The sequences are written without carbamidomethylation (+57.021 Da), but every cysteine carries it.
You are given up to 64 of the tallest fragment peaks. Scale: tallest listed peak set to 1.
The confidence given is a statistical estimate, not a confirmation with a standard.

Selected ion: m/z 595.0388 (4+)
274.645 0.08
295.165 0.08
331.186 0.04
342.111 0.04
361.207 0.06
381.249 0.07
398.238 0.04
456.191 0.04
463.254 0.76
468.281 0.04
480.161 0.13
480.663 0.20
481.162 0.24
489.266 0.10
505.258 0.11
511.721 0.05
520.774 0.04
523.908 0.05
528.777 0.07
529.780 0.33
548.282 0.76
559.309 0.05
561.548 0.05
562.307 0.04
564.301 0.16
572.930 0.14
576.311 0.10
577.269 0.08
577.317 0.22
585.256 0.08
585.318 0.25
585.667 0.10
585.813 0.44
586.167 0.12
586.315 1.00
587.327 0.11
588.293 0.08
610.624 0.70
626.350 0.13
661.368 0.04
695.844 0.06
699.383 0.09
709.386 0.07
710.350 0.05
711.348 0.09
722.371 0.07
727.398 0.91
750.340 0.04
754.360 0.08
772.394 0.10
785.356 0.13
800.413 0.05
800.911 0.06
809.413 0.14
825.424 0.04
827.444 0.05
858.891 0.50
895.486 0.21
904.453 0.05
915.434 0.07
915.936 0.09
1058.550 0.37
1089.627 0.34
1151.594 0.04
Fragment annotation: 548.28 = y4; 610.62 = b16^3; 858.89 = b15^2; 572.93 = b15^3; 785.36 = b14^2; 915.94 = b16^2 iso1; 274.65 = y4^2; 915.43 = b16^2; 523.91 = b14^3; 661.37 = y5; 331.19 = y5^2
Ranked matches:
  NIHHSPAVWDDPEAFIPERF 60%
Observed mass: 2376.126 Da

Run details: Sample species: Chlamydomonas reinhardtii. Sample conditions: run type: fraction series; strain: UTEX 90; material: whole-cell native extract; treatment: DSSO crosslinking (0.5 mM, 1 hour); extract: size exclusion chromatography fraction of native extract; fraction: SEC fraction 16. Protease: chymotrypsin. How were the spectra acquired? On Orbitrap Fusion Lumos, using CID.